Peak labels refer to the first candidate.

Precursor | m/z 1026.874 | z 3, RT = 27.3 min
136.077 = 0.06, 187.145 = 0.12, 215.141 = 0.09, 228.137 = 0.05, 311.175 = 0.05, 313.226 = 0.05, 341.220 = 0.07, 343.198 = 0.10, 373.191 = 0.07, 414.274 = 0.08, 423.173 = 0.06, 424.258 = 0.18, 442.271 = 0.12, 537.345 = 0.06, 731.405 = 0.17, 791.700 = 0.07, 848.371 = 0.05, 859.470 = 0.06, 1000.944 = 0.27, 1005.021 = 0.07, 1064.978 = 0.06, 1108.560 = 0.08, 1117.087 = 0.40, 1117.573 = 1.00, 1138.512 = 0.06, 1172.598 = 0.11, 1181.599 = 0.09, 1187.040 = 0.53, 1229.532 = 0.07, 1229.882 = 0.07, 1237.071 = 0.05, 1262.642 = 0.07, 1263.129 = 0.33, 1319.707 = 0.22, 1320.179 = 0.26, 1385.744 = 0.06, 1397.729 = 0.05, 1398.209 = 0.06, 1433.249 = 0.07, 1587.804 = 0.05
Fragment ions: 731.405 (y_7), 859.470 (y_8 +Q), 1385.744 (y_13), 1587.804 (y_15 +SD), 1262.642 (y_24++), 215.141 (b_2 +TI), 343.198 (b_4 +AG), 442.271 (b_5 +V), 1108.560 (y_22-NH3++), 1172.598 (y_23-NH3++), 424.258 (b_5-H2O), 537.345 (b_6-H2O), 187.145 (a_2), 414.274 (a_5), 228.137 (int AGV), 341.220 (int IAGV), 373.191 (int PGAF), 136.077 (immonium Y)
Sequence: TIAGVIYQPGAFSSVSDGQVNKQPTASSIR
Match probability: 0.90
Chemical formula: C134H216N38O45 | Calculated monoisotopic mass: 3077.5782 Da | Share of listed intensity explained: 29% | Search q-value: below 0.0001 | Protein: Spore cortex-lytic enzyme (DEACI_0390, A0A8S0VVL5) | Residues: 153-182 | Precursor neutral mass: 3077.600 Da

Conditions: The sample was obtained from Acididesulfobacillus acetoxydans. Experimental condition: strain: DSM 29876; material: cells; medium: anoxic basal medium with glycerol and yeast extract; time: mid-exponential phase; treatment: nitrate as electron acceptor (20 mM nitrate). Digested with trypsin. How were the spectra acquired? On Orbitrap Exploris 480, using HCD.